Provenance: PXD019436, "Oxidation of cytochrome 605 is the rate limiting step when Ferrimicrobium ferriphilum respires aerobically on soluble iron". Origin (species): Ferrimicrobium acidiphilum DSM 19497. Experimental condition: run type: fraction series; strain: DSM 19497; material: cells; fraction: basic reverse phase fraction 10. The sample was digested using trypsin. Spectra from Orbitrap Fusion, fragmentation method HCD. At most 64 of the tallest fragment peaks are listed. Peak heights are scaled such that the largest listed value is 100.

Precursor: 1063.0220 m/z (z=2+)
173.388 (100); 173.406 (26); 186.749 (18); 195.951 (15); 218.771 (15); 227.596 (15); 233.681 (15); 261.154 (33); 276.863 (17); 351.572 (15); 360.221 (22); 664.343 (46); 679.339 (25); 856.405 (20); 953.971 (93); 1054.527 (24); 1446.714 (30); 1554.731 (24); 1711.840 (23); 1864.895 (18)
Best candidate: AFPVGVTAGDRYPDMSTVNK
Assignment confidence: probable
Elemental formula: C93H145N25O30S
Monoisotopic mass: 2124.0310 Da
Explained intensity: 45%
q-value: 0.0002
Source protein: General stress protein 69 (yhdN3, A0A0D8FR33)
Residues: 307-326
Organism: Ferrimicrobium acidiphilum
Precursor neutral mass: 2124.029 Da
Fragment annotation: y2 +NK 261.154 | y3 +V 360.221 | y6 +MST 679.339 | y14 1554.731 | y18 2+ 953.971 | b14 1446.714 | b18 1864.895 | p-NH3 2+ 1054.527